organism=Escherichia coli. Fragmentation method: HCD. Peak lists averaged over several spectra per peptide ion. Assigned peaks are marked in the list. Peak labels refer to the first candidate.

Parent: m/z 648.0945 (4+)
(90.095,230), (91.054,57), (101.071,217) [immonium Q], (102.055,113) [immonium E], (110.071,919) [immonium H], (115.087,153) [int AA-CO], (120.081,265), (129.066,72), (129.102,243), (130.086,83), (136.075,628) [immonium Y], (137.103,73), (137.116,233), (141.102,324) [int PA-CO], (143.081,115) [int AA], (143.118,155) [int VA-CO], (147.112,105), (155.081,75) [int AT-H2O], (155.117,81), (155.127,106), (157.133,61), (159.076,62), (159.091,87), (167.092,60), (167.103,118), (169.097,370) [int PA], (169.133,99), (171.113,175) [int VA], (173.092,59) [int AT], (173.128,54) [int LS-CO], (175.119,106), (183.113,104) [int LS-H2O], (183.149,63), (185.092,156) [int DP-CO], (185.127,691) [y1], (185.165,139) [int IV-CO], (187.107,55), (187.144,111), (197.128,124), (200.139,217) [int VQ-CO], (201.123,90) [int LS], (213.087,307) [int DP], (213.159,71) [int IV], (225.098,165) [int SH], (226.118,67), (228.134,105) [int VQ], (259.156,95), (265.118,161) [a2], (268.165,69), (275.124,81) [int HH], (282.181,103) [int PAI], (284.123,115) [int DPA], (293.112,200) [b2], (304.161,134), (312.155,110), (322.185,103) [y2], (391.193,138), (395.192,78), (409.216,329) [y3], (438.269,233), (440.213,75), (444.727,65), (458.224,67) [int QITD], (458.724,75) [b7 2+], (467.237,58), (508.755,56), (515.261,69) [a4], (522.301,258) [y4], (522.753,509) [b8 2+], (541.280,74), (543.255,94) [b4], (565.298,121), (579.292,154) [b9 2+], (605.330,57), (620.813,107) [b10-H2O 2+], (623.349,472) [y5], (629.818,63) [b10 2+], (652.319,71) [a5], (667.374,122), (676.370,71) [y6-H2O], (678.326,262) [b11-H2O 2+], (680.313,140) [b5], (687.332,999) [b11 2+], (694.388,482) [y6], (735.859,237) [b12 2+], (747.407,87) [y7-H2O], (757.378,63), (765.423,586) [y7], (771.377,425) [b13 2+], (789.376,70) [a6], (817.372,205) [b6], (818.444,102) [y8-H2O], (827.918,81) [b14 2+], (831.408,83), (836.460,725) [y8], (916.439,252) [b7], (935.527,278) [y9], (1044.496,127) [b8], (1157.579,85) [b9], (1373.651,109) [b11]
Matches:
1) YELHHHVQITDPAIVAAATLSHR(+10.01), very strong
Chemical formula: C109[13C]6H179N31[15N]4O33
Theoretical neutral mass: 2588.3487 Da
Backbone bonds with an ion: 20 of 22
Protein: Chaperone protein ClpB (clpB, P63284)
Location: 357-379
Order taken from the database: Y1-E2, L3-H4